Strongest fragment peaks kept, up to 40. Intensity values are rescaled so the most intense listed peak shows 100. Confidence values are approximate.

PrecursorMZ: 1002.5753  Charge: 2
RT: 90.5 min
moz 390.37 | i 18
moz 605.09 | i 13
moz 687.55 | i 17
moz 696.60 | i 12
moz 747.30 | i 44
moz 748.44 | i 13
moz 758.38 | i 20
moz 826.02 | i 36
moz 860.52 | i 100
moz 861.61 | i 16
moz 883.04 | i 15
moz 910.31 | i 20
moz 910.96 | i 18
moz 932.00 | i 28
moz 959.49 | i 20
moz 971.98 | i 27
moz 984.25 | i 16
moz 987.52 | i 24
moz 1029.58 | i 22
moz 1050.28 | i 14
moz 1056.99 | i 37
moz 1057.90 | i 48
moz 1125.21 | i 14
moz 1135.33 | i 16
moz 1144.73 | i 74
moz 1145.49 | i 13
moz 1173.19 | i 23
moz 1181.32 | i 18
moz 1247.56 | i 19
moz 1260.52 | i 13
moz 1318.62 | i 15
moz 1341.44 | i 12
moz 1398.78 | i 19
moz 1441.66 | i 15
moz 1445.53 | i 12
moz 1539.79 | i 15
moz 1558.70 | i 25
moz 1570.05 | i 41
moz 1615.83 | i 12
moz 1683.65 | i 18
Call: LAHIQALISGIEAQLGDVR
Confidence in the match: 99%
Close rivals: none close
Modified residues: none
Chemical formula: C88H150N26O27
Calculated monoisotopic mass: 2003.1164 Da
Error: +9.8 ppm
Share of listed intensity explained: 49%
Bonds covered: 10 of 18
Source protein: Keratin, type I cytoskeletal 19 (KRT19, P08727)
Position in protein: 335-353
Order not shown by the fragments: L1-A2, H3-I4, A6-L7, G10-E12, Q14-L15, D17-R19
Interpreted peaks:
- b8, 860.52
- y11, 1144.73
- y10, 1057.90
- b7, 747.30
- y15, 1570.05
- b15, 1558.70
- b10-NH3, 987.52
- y7, 758.38
- y17²⁺, 910.96
- y6, 687.55
- b8+i, 861.61
- y14, 1441.66
- b7+i, 748.44
- b16, 1615.83

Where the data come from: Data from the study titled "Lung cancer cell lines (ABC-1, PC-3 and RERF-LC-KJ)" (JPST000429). Derived from Homo sapiens. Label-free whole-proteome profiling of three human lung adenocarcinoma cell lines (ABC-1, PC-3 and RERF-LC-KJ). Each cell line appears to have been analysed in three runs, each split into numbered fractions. Conditions of this sample: strain: RERF-LC-KJ; material: cells; health: lung adenocarcinoma. Digestion protease: trypsin. Mass spectrometer: LTQ Orbitrap. Fragmentation method: CID. Fragment m/z values are accurate only to about 0.5.